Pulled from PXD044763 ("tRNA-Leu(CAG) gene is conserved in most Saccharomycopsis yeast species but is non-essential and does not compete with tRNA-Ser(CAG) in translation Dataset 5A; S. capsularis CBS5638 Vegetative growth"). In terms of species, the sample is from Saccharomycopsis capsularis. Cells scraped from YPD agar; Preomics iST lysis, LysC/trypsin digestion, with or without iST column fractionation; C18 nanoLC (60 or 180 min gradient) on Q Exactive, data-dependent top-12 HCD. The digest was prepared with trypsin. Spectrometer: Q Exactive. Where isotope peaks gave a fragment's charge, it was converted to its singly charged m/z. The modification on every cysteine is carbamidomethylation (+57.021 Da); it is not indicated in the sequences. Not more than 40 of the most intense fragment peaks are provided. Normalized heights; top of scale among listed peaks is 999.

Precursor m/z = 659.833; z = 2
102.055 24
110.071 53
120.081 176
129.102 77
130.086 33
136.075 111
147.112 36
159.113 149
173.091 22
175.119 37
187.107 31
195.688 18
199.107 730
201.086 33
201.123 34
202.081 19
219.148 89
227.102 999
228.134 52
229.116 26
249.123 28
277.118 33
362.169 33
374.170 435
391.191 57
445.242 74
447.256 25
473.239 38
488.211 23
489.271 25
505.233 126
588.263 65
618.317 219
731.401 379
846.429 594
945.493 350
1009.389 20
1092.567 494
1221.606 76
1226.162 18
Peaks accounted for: 102.055 = imm(E), 120.081 = imm(F), 199.107 = a2, 201.123 = DI-CO internal, 202.081 = NS internal, 227.102 = b2, 228.134 = IN internal, 229.116 = DI internal, 249.123 = EF-CO internal, 277.118 = EF internal, 362.169 = FVD internal, 374.170 = b3, 391.191 = y3, 445.242 = a4, 473.239 = b4, 488.211 = y4-NH3, 505.233 = y4, 588.263 = b5, 618.317 = y5, 731.401 = y6, 846.429 = y7, 945.493 = y8, 1092.567 = y9, 1221.606 = y10
Proposed peptide: PEFVDIINSRE 0.99
Intensity explained: 87%
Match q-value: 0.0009
Source protein: Triosephosphate isomerase (DASC09_015520, A0AAV5QHG6)
Residues: 241-251
Precursor neutral mass: 1317.651 Da